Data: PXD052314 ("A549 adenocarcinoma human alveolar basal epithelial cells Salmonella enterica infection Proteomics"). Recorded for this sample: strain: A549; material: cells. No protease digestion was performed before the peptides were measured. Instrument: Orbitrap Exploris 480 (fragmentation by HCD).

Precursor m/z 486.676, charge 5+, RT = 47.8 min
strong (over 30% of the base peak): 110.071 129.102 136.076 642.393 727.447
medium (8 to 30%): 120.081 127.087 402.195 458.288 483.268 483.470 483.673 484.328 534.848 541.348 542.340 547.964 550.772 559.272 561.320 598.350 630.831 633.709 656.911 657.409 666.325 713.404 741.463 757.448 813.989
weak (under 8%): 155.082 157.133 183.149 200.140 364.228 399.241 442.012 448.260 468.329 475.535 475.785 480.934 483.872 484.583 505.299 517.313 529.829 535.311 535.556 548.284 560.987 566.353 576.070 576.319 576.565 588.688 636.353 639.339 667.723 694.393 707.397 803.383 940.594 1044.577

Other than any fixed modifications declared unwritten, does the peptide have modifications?
No, nothing to report.

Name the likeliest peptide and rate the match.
{"KYGGPYHIGGSPFKAKVTGPRLV": "99%"}

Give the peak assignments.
{"110.071": "Imm-H", "120.081": "Imm-F", "127.087": "int GP-28", "136.076": "Imm-Y", "155.082": "int GP", "200.140": "int KA", "402.195": "b7^2+", "483.268": "p-17^5+", "483.470": "p-17^5+ M+1", "483.673": "p-17^5+ M+2", "483.872": "p-17^5+ M+3", "484.328": "y4", "505.299": "y15^3+", "534.848": "y10^2+", "541.348": "y5", "559.272": "b11^2+", "642.393": "y6", "656.911": "y12^2+", "657.409": "y12^2+ M+1", "666.325": "b6", "694.393": "y20^3+", "713.404": "y21^3+", "741.463": "y7", "757.448": "y15^2+", "803.383": "b7", "813.989": "y16^2+", "940.594": "y9"}